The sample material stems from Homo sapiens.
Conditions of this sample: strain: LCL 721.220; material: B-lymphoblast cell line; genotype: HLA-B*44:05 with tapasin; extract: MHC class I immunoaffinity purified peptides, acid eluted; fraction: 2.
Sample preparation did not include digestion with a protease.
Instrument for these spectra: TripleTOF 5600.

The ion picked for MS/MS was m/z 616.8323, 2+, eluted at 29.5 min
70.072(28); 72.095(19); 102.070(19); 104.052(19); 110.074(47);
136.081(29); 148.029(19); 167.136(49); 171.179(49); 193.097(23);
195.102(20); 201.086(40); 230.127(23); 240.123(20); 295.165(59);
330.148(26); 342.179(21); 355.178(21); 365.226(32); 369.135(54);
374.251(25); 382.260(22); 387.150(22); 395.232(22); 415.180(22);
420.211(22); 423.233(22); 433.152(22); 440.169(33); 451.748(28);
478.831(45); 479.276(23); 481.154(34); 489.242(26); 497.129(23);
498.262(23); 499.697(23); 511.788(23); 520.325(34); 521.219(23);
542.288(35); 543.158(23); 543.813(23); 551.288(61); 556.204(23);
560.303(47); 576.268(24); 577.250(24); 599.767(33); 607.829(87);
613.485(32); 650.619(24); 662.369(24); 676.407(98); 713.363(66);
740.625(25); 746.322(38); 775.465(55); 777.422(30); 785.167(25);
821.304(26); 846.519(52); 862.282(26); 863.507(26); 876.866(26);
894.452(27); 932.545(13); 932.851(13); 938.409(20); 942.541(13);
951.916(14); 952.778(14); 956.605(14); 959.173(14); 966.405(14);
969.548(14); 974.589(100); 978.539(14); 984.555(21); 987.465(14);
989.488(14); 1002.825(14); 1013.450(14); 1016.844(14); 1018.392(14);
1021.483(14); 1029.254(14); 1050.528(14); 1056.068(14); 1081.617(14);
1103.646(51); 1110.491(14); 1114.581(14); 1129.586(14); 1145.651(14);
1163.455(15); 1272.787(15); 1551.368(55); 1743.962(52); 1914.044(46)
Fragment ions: y2 +YL 295.165, y5 +RPK 676.407, y7 +AV 846.519, y8 +Q 974.589, b3 +EEQ 387.150, b6 +AVR 713.363, b9++ +PKY 551.288, y8-NH3++ 479.276, b3-H2O 369.135, b9-H2O++ 542.288, p-H2O++ 607.829
Peptide candidates:
1. EEQAVRPKYL - almost certain, 98%
Chemical formula: C55H89N15O17; Theoretical neutral mass: 1231.6561 Da; Precursor error: -4.9 ppm; Backbone bonds with an ion: 6 of 9; Protein: G2/mitotic-specific cyclin-B1 (CCNB1, P14635); Location: 183-192; Neutral mass: 1231.650 Da; Residues whose order the peaks leave open: A4-V5, P7-K8